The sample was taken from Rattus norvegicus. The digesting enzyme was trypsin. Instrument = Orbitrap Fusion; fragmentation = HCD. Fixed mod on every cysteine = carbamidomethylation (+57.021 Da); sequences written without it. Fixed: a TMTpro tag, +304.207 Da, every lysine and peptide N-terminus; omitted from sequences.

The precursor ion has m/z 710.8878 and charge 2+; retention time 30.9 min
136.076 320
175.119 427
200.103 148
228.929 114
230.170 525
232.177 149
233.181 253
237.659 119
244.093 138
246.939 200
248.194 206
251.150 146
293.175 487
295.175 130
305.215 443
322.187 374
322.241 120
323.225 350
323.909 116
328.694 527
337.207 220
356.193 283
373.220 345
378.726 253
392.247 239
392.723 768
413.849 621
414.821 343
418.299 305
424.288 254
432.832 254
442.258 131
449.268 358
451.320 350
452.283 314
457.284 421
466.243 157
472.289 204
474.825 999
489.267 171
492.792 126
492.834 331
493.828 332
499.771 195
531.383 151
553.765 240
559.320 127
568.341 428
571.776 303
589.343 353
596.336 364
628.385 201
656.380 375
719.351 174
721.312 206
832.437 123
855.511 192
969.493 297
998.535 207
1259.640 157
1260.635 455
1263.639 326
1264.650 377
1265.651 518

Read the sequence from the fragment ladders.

From precursor m/z 710.8878 and charge 2+, the neutral mass comes to 1419.761 Da.

y series from the C-terminal end, starting value H2O + H+ (19.018):
y1 175.119: +156.101 = R
y3 373.220: +198.101 = possibly P + T (order not shown)
y4 472.289: +99.069 = V
y5 559.320: +87.031 = S
y6 719.351: +160.031 = C(+57.02)
y7 832.437: +113.086 = L/I
y8 969.493: +137.056 = H
Difference between MH+ and the last y ion: 451.28 = F with the terminal +304.21

b ladder, starting at 1.007 for a proton, read from the N-terminus:
b1 452.283: +451.276 = F with the terminal +304.21
b2 589.343: +137.060 = H

Sequence with mass gaps: FHLCSV(198.101 Da)R. Read L as L or I.

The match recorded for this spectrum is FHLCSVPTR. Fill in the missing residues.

The gap of 198.101 is PT, calculated 198.100.
Total: 1419.762 Da calculated, 1419.761 Da from the precursor.

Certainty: firm, 99%
Annotation:
ion	m/z
y1 +R	175.119
y3 +PT	373.220
y4 +V	472.289
y5 +S	559.320
y6 +C	719.351
y7 +L	832.437
y8 +H	969.493
b1 +F	452.283
b2 +H	589.343
y3-NH3	356.193
b5-H2O 2+	466.243
a1	424.288
intact tag	305.215